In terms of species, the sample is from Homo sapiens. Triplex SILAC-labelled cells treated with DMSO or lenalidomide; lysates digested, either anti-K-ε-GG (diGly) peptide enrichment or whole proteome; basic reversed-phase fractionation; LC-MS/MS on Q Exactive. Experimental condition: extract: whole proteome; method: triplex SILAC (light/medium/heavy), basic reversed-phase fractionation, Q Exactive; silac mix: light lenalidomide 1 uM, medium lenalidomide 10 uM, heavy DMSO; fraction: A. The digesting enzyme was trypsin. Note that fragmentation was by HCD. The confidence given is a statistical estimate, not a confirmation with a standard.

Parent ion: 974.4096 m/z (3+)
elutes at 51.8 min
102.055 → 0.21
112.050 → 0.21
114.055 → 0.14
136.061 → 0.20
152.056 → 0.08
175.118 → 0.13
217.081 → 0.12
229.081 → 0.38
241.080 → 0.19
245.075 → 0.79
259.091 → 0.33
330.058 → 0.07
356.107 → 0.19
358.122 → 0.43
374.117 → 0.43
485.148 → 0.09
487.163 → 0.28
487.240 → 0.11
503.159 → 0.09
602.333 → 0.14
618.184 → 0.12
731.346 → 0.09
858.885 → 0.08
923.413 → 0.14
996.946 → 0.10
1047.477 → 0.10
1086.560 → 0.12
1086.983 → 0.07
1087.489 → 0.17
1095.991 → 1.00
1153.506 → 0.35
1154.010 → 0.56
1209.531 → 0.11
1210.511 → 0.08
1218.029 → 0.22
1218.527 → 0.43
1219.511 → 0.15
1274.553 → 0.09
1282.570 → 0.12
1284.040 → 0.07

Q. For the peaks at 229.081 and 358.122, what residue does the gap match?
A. Measured gap 129.041 versus residue mass 129.043: a match to glutamate (E).

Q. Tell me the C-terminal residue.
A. Arginine (R).

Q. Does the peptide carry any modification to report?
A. Yep: acetylation on the N-terminus.

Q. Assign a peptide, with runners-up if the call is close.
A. [Acetyl]-ADEEEDPTFEEENEEIGGGAEGGQGKR
Probability correct: 0.99
Other candidates: none

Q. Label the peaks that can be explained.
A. 175.118 y1 | 602.333 y6 | 487.240 y11(2+) | 1086.560 y12 | 858.885 y17(2+) | 923.413 y18(2+) | 996.946 y19(2+) | 1047.477 y20(2+) | 1095.991 y21(2+) | 1153.506 y22(2+) | 1218.029 y23(2+) | 114.055 b1 | 229.081 b2 | 358.122 b3 | 487.163 b4 | 1086.983 y21-H2O(2+) | 1087.489 y21-NH3(2+) | 217.081 internal DE-CO | 241.080 internal EE-H2O | 245.075 internal DE | 259.091 internal EE | 356.107 internal DEE-H2O | 374.117 internal DEE | 503.159 internal DEEE | 102.055 imm E | 1154.010 y22(2+) isotope | 1218.527 y23(2+) isotope

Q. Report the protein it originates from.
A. Transcription initiation factor TFIID subunit 13 (TAF13, Q15543), residues 2 to 28.